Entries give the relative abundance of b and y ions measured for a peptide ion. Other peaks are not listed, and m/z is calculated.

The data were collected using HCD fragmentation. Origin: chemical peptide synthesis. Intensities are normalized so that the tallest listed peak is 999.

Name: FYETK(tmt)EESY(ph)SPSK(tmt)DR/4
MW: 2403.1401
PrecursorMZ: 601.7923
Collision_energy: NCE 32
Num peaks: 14
175.119 180 y1
311.139 210 b2
416.248 60 y5^2+
440.182 30 b3
459.764 50 y6^2+
581.279 90 y7^2+
621.980 350 y11^3+
622.306 330 b8^2+
624.795 509 y8^2+
655.663 609 y12^3+
689.316 180 y9^2+
698.677 999 y13^3+
753.031 450 y14^3+
753.837 320 y10^2+

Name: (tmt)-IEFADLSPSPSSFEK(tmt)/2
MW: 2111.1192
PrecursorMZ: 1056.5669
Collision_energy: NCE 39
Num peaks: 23
343.254 350 b1
376.276 470 y1
472.297 579 b2
505.318 180 y2
619.365 280 b3
652.387 130 y3
690.402 170 b4
739.419 130 y4
805.429 999 b5
826.451 40 y5
918.513 270 b6
923.504 420 y6
1005.545 280 b7
1010.536 80 y7
1102.598 20 b8
1107.588 430 y8
1189.630 50 b9
1194.620 150 y9
1307.704 120 y10
1422.731 40 y11
1493.769 30 y12
1640.837 10 y13
1769.880 10 y14

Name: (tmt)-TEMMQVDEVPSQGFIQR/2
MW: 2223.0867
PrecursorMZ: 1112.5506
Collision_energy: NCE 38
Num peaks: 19
175.119 370 y1
303.178 110 y2
331.218 350 b1
416.262 50 y3
460.260 999 b2
591.301 729 b3
620.352 120 y5
722.341 480 b4
748.410 70 y6
850.400 639 b5
932.495 799 y8
949.468 180 b6
1031.563 350 y9
1064.495 480 b7
1160.606 500 y10
1193.538 430 b8
1275.633 190 y11
1292.606 240 b9
1374.701 100 y12